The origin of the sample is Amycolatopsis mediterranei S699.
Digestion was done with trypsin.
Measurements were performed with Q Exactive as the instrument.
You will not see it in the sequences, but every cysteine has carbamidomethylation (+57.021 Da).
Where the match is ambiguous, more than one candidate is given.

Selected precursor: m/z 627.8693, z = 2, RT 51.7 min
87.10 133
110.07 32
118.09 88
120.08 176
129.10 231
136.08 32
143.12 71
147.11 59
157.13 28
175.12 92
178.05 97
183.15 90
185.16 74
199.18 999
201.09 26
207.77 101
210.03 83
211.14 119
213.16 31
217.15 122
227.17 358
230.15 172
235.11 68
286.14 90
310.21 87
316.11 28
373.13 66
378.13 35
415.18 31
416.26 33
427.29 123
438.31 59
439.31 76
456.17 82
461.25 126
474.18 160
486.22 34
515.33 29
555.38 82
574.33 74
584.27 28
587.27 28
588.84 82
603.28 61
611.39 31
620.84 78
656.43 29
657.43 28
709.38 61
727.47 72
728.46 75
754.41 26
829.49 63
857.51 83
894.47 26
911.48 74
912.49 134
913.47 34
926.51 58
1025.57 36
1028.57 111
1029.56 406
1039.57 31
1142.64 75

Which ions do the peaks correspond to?
y(1) at 118.09; a(2) at 199.18; y(2) at 217.15; b(2) at 227.17; internal-LGD at 286.14; internal-PLV at 310.21; internal-DEA at 316.11; internal-GDEA at 373.13; internal-LGDE at 415.18; y(4) at 427.29; internal-KPLV at 438.31; y(5) at 555.38; y(6) at 656.43; y(7) at 727.47; y(10) at 1028.57

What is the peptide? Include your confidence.
ILGDEATKPLVV - 0.99